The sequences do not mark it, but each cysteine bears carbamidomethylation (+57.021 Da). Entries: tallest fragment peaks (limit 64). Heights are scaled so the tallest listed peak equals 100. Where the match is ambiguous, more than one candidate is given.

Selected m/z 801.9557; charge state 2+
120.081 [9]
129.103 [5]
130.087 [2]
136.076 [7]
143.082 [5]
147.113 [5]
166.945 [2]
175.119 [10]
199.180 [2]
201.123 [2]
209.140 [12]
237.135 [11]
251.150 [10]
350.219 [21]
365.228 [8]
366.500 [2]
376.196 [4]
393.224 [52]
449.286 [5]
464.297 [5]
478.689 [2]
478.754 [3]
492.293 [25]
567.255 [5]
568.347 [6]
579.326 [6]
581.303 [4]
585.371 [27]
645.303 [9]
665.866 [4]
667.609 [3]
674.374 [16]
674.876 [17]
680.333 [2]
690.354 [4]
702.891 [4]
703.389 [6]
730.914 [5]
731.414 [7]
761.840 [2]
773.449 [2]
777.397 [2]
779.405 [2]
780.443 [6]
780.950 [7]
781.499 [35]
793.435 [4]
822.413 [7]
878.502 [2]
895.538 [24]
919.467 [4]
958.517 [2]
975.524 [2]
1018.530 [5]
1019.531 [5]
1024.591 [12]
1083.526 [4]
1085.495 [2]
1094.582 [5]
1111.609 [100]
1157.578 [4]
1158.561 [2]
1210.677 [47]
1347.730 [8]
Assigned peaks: [(175.119, "y1 +R"), (585.371, "y5"), (781.499, "y7 +PV"), (895.538, "y8 +N"), (1024.591, "y9 +E"), (1111.609, "y10 +S"), (1210.677, "y11 +V"), (1347.730, "y12 +H"), (674.374, "y12^2"), (730.914, "y13^2 +L"), (143.082, "b1 +(+43.01)-V"), (393.224, "b3 +LH"), (492.293, "b4 +V"), (579.326, "b5 +S"), (822.413, "b7 +EN"), (919.467, "b8 +P"), (1018.530, "b9 +V"), (568.347, "y5-NH3"), (878.502, "y8-NH3"), (1094.582, "y10-NH3"), (665.866, "y12-NH3^2"), (690.354, "b6-H2O"), (365.228, "a3"), (464.297, "a4"), (793.435, "precursor-NH3^2"), (201.123, "int(TV)"), (209.140, "int(HV-CO)"), (237.135, "int(HV)"), (251.150, "int(LH)"), (350.219, "int(LHV)"), (674.876, "y12^2 M+1"), (731.414, "y13^2 M+1"), (1019.531, "b9 M+1")]
Candidate: (+43.01)-VLHVSENPVPLTVR
Probability: 99%
Lower-ranked matches: none in contention
Modified residues: carbamylation on the N-terminus
Calculated monoisotopic mass: 1601.8889 Da
Precursor error: +4.9 ppm
Share of listed intensity explained: 81%
Bond coverage: 10 of 13
Protein match: Leucine-rich repeat-containing protein 47 (LRRC47, Q8N1G4)
Location: 311-324
Observed mass: 1601.897 Da

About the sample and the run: The biological material was derived from Homo sapiens. The sample: run type: fraction series; strain: HEK293; material: cells; dose: 25 µg peptide; fraction: 03. The peptides come from proteins digested with trypsin. Fragmentation method: HCD.